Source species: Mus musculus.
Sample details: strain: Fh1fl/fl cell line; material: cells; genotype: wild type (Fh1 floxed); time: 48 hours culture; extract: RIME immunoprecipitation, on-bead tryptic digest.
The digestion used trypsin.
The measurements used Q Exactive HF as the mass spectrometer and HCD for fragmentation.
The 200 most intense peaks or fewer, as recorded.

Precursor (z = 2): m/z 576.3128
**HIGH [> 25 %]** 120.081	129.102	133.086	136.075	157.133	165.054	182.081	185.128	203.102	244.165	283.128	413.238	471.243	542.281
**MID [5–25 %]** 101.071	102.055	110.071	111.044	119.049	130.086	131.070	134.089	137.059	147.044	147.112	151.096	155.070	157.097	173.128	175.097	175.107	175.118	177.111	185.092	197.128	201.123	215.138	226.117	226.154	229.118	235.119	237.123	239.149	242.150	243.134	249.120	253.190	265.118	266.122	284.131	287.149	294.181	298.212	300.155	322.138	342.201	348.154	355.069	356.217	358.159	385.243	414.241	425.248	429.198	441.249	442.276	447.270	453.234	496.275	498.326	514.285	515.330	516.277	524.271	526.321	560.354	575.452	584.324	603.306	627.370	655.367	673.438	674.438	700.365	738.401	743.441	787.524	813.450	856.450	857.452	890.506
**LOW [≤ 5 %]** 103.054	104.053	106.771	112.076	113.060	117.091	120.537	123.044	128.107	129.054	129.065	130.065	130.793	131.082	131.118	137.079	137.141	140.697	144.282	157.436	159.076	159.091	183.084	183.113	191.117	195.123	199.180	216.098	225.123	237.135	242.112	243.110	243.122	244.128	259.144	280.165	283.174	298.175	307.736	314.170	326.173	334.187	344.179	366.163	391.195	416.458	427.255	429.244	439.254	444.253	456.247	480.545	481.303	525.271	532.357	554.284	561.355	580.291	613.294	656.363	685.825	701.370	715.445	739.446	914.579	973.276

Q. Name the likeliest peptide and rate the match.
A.
  LALDIEITTY 99%

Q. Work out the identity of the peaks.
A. y1 182.081, Y immonium 136.075, y2 283.128, b2 185.128, a2 157.133, b4 413.238, internal LDIE 471.243, internal DIE 358.159, b6 655.367, internal ALD 300.155, y2-H2O 265.118, internal LDI 342.201, b5 526.321, E immonium 102.055, internal IEI 356.217, b3 298.212, a5 498.326, y2 M+1 284.131, a4 385.243, a6 627.370, b4 M+1 414.241, y2-H2O M+1 266.122, y3-H2O 366.163, internal EIT-H2O 326.173, y1 M+1 183.084, Y immonium M+1 137.079, internal EIT 344.179